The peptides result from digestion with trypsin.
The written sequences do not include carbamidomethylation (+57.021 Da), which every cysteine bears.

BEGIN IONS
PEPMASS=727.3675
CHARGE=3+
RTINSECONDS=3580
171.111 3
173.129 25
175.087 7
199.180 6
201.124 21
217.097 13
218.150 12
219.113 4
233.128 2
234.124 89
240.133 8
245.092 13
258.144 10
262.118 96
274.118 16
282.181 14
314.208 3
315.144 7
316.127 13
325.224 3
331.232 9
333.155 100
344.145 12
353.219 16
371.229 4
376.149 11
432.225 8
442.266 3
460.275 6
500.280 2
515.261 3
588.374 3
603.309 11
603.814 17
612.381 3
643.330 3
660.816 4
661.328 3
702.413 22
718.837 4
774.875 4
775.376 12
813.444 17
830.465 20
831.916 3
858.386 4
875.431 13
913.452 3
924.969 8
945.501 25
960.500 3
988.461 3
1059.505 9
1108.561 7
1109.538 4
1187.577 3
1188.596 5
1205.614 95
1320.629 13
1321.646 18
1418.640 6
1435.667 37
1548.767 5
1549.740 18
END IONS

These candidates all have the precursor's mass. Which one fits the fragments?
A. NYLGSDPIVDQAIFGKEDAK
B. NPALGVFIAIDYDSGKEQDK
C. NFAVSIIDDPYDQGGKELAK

C, which is NFAVSIIDDPYDQGGKELAK.

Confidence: 0.99
Matched peaks:
  218.150 y2
  331.232 y3
  460.275 y4
  588.374 y5
  702.413 y7
  830.465 y8
  945.501 y9
  1108.561 y10
  1205.614 y11
  603.309 y11^2
  1320.629 y12
  660.816 y12^2
  1435.667 y13
  1548.767 y14
  774.875 y14^2
  262.118 b2
  333.155 b3
  432.225 b4
  201.124 y2-NH3
  314.208 y3-NH3
  442.266 y4-H2O
  813.444 y8-NH3
  1188.596 y11-NH3
  1418.640 y13-NH3
  245.092 b2-NH3
  315.144 b3-H2O
  316.127 b3-NH3
  234.124 a2
  171.111 int AV
  219.113 int FA
  240.133 int KE-H2O
  258.144 int KE
  344.145 int IDD
  353.219 int KEL-H2O
  371.229 int KEL
  376.149 int DPY